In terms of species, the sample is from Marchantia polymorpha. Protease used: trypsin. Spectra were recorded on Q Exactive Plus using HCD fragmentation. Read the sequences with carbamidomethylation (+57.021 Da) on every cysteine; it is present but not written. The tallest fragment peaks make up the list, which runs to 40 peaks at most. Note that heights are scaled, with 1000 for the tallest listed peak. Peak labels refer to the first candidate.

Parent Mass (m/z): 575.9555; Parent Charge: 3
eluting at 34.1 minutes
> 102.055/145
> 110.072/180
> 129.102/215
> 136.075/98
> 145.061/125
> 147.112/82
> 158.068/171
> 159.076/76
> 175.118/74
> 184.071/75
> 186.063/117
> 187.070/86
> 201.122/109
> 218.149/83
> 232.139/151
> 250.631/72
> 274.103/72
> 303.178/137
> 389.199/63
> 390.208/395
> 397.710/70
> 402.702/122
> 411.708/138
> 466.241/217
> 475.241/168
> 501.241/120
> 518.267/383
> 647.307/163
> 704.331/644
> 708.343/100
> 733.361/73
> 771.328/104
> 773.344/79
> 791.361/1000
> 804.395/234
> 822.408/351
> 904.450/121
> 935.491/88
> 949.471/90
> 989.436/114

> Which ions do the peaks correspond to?
175.118 y_1 +R | 232.139 y_2 +G | 303.178 y_3 +A | 390.208 y_4 +S | 518.267 y_5 +Q | 647.307 y_6 +E | 704.331 y_7 +G | 791.361 y_8 +S | 904.450 y_9 +L | 466.241 b_4 | 822.408 b_8 | 411.708 b_8^2 | 935.491 b_9 +L | 501.241 y_5-NH3 | 250.631 y_5-H2O^2 | 773.344 y_8-H2O | 733.361 b_7-H2O | 804.395 b_8-H2O | 402.702 b_8-H2O^2 | 145.061 int SG | 159.076 int SA | 187.070 int GE | 201.122 int LS | 274.103 int SGE | 102.055 immonium E | 110.072 immonium H

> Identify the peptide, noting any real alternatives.
* LNHTPTSALSGEQSAGR, very high